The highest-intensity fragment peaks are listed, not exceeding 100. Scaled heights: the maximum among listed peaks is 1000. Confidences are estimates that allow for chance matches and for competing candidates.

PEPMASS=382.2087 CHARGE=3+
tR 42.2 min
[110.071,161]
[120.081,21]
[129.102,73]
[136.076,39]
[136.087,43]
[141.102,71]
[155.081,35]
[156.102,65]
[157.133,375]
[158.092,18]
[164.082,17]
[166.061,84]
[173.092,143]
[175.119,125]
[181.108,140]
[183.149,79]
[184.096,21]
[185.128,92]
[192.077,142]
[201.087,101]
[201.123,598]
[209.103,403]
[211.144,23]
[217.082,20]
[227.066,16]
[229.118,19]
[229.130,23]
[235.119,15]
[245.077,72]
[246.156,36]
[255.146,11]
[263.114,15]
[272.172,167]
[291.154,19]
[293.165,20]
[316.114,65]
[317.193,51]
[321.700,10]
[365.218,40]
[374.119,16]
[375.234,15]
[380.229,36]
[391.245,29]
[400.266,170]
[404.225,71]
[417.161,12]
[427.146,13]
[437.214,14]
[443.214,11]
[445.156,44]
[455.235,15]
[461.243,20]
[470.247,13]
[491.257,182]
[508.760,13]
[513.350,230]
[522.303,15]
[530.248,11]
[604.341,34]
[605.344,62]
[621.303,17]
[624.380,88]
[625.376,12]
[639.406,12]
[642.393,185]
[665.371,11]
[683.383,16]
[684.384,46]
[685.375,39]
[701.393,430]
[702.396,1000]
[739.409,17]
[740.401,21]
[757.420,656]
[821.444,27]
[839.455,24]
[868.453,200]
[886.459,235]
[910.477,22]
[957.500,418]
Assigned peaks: 110.071 immonium H, 120.081 immonium F, 158.092 y_1-NH3, 175.119 y_1, 235.119 b_4-NH3²⁺, 375.234 y_3, 443.214 y_7-H2O²⁺, 508.760 y_8²⁺, 522.303 y_4
Matches:
  KIEDHFTVR: good
Mods: none | Cleavages seen: 4 of 8 | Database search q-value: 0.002 | Order not shown by the fragments: I2-H5, T7-V8

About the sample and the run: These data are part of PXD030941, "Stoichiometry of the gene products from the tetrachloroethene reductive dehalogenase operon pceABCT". Cell-free extracts and soluble and membrane fractions from cultures grown on H2 with tetrachloroethene were analysed by discovery shotgun proteomics. These runs guided peptide selection for a targeted, heavy-peptide quantification. Protein digestion was performed with trypsin. MS instrument: Orbitrap Exploris 480.